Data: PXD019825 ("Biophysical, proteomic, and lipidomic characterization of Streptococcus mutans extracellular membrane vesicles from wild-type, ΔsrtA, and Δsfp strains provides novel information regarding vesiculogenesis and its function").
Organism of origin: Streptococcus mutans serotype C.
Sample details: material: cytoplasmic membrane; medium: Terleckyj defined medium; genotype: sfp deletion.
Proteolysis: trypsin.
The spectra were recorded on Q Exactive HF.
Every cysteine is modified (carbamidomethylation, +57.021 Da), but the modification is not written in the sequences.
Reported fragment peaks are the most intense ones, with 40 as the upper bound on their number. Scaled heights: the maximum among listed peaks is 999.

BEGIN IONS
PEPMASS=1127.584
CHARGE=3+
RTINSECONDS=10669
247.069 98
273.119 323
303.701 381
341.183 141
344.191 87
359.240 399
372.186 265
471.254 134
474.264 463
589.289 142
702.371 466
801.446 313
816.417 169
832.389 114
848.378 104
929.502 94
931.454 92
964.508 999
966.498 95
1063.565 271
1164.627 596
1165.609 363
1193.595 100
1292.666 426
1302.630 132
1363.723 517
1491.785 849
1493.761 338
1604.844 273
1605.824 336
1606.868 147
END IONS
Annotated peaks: 359.240 y_3 +ALR | 474.264 y_4 +D | 589.289 y_5 +D | 702.371 y_6 +L | 801.446 y_7 +V | 964.508 y_8 +Y | 1063.565 y_9 +V | 1164.627 y_10 +T | 1292.666 y_11 +Q | 1363.723 y_12 +A | 1491.785 y_14 +GA | 1604.844 y_15 +L | 273.119 b_3 +SGQ | 372.186 b_4 +V | 471.254 b_5 +V | 848.378 b_8 +DFD | 832.389 b_15^2 | 344.191 a_4 | 341.183 int PDK
Leading candidate: SGQVVDFDPDKIYQAILGAAQTVYVLDDALR [99%]
PTMs: none
Chemical formula: C152H238N38O49
Monoisotopic mass: 3379.7300 Da
Matched intensity: 75%
Backbone bonds with an ion: 17 of 30
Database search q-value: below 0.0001
Source protein: ATP-cone domain-containing protein (IGS65_003270, A0AAX1K463)
Taxon: Streptococcus mutans